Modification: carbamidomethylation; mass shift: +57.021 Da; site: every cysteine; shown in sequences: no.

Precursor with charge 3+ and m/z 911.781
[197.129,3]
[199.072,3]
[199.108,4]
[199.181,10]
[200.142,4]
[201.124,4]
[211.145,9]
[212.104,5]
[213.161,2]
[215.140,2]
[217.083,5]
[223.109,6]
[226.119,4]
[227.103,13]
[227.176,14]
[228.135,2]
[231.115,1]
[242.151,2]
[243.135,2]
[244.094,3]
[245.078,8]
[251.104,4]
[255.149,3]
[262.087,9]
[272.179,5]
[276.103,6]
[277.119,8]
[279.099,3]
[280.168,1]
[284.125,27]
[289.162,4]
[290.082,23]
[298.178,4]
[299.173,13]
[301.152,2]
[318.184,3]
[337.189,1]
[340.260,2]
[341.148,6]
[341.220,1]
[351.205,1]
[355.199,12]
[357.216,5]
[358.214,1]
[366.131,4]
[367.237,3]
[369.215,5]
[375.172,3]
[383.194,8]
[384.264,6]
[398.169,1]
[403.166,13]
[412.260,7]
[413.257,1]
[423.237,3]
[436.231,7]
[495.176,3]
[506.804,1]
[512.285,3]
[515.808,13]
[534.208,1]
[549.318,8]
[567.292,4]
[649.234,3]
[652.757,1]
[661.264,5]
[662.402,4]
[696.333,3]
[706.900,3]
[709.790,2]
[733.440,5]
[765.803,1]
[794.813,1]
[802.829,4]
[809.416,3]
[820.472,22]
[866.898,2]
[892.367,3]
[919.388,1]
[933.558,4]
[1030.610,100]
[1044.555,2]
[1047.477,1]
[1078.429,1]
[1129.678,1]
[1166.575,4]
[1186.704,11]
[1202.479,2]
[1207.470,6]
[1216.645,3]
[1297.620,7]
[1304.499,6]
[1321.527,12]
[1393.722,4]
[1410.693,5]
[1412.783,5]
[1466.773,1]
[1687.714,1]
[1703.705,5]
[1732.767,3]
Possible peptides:
1. CEIMDKDWENPEGVPISAILFGGR	0.99
Mods: only the fixed ones; Chemical formula: C120H185N31O38S2; Explained intensity: 69%; Backbone bonds with an ion: 19 of 23; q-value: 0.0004; Protein: phosphoenolpyruvate carboxykinase (GTP) (NEMVEDRAFT_v1g103590, A7S418); Species: Nematostella vectensis; Measured neutral mass: 2732.321 Da; Termini: one end was not made by the enzyme; Order not fixed by the main ion series: C1-E2, K6-D7, G22-R24
Annotation: VP internal = 197.129, PE-CO internal = 199.108, IL-CO internal = 199.181, IS internal = 201.124, PI internal = 211.145, NP internal = 212.104, EI-CO internal = 215.140, PE internal = 227.103, IL internal = 227.176, EI internal = 243.135, EN internal = 244.094, a2 = 262.087, PIS-H2O internal = 280.168, PEG internal = 284.125, y3 = 289.162, b2 = 290.082, PIS internal = 298.178, LFG internal = 318.184, ENP internal = 341.148, GVPI internal = 367.237, PISA internal = 369.215, a3 = 375.172, PEGV internal = 383.194, NPEG internal = 398.169, b3 = 403.166, y4 = 436.231, y10-H2O^2 = 506.804, y10^2 = 515.808, b4 = 534.208, y5 = 549.318, b5 = 649.234, b10-NH3^2 = 652.757, b10^2 = 661.264, y6 = 662.402, y14^2 = 706.900, b11^2 = 709.790, y7 = 733.440, b12-NH3^2 = 765.803, b13^2 = 802.829, y8 = 820.472, b7 = 892.367, y9 = 933.558, y10 = 1030.610, b8 = 1078.429, y11 = 1129.678, y12 = 1186.704, b9 = 1207.470, b10-NH3 = 1304.499, b10 = 1321.527, y14 = 1412.783, b14 = 1703.705

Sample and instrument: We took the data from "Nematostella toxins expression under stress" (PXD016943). Sample species: Nematostella vectensis. Sample details: material: whole polyps (3 females pooled); strain: North Carolina population; treatment: control (20 °C, normal conditions). Protease for the digest: trypsin. Instrument: Q Exactive, HCD.